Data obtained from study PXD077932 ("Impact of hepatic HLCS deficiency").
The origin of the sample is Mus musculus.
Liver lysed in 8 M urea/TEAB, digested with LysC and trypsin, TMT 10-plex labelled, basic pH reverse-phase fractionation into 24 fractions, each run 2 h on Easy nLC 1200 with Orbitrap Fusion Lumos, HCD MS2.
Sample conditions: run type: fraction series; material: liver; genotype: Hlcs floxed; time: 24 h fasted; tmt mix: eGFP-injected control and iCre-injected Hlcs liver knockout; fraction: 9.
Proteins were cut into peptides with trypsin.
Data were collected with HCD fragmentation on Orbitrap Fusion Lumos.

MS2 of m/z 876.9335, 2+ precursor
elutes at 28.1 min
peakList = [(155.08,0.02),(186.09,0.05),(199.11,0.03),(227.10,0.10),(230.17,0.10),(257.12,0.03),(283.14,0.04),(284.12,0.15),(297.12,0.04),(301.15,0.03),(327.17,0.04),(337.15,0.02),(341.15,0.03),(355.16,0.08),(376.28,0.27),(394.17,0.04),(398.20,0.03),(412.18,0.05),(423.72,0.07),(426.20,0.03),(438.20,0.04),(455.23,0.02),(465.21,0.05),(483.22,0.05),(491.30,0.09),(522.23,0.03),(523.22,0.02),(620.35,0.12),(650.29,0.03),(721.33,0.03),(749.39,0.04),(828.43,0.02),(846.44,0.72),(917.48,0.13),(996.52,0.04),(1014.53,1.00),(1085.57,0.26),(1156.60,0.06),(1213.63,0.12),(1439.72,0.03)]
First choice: GQAGPEGAAPAPEEDK[TMT6plex]
Estimated confidence: confident
Molecular formula: C71[13C]4H118N19[15N]O28 | Matched intensity: 89% | Bond coverage: 13 of 15 | Source protein: Hypoxia up-regulated protein 1 (Hyou1, Q9JKR6) | Organism: Mus musculus
Fragment ions: 1014.53 y7+; 846.44 y5+; 376.28 y1+; 1085.57 y8+; 284.12 internal-GPE; 917.48 y6+; 1213.63 y10+; 620.35 y3+; 227.10 internal-PE; 230.17 intact tag; 491.30 y2+; 355.16 internal-AGPE; 1156.60 y9+; 186.09 b2+; 394.17 b5-NH3+; 996.52 y7-H2O+; 749.39 y4+; 297.12 b4-NH3+; 426.20 internal-PEGAA; 199.11 internal-PE-CO; 341.15 internal-GPEG; 721.33 b9-H2O+; 257.12 b3+; 650.29 b8-H2O+; 522.23 b6-H2O+; 1439.72 y12+; 155.08 internal-GP; 828.43 y5-H2O+; 523.22 b6-NH3+